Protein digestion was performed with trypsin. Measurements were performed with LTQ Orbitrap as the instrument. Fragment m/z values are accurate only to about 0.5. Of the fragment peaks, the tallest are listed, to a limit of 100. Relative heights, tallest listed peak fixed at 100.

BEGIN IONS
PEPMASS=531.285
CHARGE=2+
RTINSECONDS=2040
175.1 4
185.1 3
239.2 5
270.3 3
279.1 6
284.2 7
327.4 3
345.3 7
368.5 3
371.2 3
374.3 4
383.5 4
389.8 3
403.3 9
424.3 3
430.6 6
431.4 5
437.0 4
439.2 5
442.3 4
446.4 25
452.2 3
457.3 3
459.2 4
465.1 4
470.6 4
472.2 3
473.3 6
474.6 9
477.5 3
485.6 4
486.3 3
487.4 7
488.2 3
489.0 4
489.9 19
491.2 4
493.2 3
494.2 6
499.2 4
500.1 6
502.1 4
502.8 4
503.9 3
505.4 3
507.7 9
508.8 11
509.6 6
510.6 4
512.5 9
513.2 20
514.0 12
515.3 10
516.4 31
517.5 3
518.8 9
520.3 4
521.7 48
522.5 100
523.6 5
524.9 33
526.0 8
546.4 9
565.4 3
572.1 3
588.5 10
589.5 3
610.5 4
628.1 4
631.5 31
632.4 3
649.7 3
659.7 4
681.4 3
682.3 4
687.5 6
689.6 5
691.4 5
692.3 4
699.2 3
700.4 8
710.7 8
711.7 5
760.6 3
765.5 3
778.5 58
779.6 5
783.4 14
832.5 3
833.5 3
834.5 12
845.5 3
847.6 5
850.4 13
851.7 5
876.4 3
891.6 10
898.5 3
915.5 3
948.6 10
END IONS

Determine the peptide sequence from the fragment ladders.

Neutral mass 1060.555 Da (precursor m/z 531.285, 2+).

y ladder (C-terminus first), start = water + proton (19.018):
y ion 345.3: +326.3 = a mass that would fit Y + Y
y ion 516.4: +171.1 = a gap, perhaps G + N
y ion 631.5: +115.1 = D
y ion 778.5: +147.0 = F
y ion 891.6: +113.1 = L/I
y ion 948.6: +57.0 = G
MH+ exceeds the last y ion by 113.0, corresponding to L/I

b ions in order from the N-terminus, measured from a proton (1.007):
b ion 284.2: +283.2 = a gap, perhaps P + W
b ion 431.4: +147.2 = F
b ion 546.4: +115.0 = D
b ion 915.5: +369.1 = residues not identified by this step
Between the last b ion and the whole peptide (MH+ - H2O): 128.1 = K/Q

Across the two ladders, b 915.5 to the complement of y 345.3: 198.2 = a gap, perhaps P + T, or V + V

That gives LGLFD<gap 171.1><gap 198.2>(K/Q); these steps do not settle the rest. Leu and Ile weigh the same, so both are written L.

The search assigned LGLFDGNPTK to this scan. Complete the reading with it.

171.1 Da is GN, whose residues add up to 171.064.
198.2 Da is PT, whose residues add up to 198.100.
The peptide's calculated mass is 1060.555 Da.

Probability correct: 0.99
Ion assignments: 284.2: b3; 345.3: y3; 431.4: b4; 442.3: y4-NH3; 446.4: y8(2+); 516.4: y5; 517.5: y5 13C; 522.5: p-H2O(2+); 546.4: b5; 631.5: y6; 632.4: y6 13C; 700.4: b7-NH3; 778.5: y7; 779.6: y7 13C; 891.6: y8; 915.5: b9; 948.6: y9